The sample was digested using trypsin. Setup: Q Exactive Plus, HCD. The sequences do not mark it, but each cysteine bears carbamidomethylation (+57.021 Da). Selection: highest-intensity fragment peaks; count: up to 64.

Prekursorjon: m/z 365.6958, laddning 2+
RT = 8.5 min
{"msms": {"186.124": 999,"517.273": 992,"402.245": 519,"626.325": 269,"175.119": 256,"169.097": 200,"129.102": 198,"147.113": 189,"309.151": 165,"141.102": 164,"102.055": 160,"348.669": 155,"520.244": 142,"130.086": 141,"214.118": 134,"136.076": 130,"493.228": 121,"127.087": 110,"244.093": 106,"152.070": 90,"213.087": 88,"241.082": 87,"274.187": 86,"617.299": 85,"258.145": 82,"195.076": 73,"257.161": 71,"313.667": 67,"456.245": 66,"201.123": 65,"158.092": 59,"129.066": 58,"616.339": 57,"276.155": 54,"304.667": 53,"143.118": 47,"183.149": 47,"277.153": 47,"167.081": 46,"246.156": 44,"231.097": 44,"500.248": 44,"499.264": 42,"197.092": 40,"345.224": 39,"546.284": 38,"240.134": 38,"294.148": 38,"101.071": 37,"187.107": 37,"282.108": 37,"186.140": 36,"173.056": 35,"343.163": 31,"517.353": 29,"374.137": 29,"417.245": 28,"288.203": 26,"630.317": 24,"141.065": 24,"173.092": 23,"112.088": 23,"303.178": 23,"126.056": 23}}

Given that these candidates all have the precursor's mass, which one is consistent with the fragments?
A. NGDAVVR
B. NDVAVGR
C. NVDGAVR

The answer is NVDGAVR, option C. How many b and y ions does each candidate match? 3 for A, 3 for B and 7 for C.

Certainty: confident, 99%
Labelled peaks:
- y(1), 175.12
- y(2), 274.19
- y(3), 345.22
- y(4), 402.25
- y(5), 517.27
- y(6), 616.34
- b(2), 214.12
- y(1)-NH3, 158.09
- y(2)-NH3, 257.16
- y(5)-H2O, 499.26
- y(5)-NH3, 500.25
- b(2)-NH3, 197.09
- a(2), 186.12
- internal-GA-CO, 101.07
- internal-GA, 129.07
- internal-DG, 173.06
- internal-DGA, 244.09
- internal-VDGA, 343.16
- R-NH3 immonium, 112.09